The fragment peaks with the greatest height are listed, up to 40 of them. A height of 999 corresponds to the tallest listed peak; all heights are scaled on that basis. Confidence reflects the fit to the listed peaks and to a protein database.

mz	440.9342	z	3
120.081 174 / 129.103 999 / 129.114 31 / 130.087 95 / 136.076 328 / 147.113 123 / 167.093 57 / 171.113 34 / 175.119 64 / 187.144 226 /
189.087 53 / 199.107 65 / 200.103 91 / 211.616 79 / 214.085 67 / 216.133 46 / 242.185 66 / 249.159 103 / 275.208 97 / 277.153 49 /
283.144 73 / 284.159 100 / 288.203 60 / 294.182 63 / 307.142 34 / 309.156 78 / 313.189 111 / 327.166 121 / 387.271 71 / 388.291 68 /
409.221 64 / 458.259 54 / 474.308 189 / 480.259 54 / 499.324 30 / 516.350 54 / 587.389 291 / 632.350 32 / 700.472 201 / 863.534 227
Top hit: (cam)-VSTLYIAQIKK, medium
Annotated peaks:
| m/z | ion |
|---|---|
| 129.10 | a1 |
| 130.09 | y1-NH3 |
| 136.08 | Y immonium |
| 147.11 | y1 |
| 189.09 | int(ST) |
| 200.10 | int(AQ) |
| 216.13 | a2 |
| 242.19 | int(IK) |
| 249.16 | int(LY-CO) |
| 275.21 | y2 |
| 277.15 | int(LY) |
| 313.19 | int(IAQ) |
| 327.17 | b3-H2O |
| 388.29 | y3 |
| 458.26 | b4 |
| 499.32 | y4-NH3 |
| 516.35 | y4 |
| 587.39 | y5 |
| 700.47 | y6 |
| 863.53 | y7 |

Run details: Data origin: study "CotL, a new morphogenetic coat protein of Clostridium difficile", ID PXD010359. Source species: Clostridioides difficile 630. Experimental condition: strain: 630; material: spores; extract: total spore proteins, urea 8 M. The digest was prepared with trypsin. MS2 spectra: HCD, acquired on Q Exactive HF.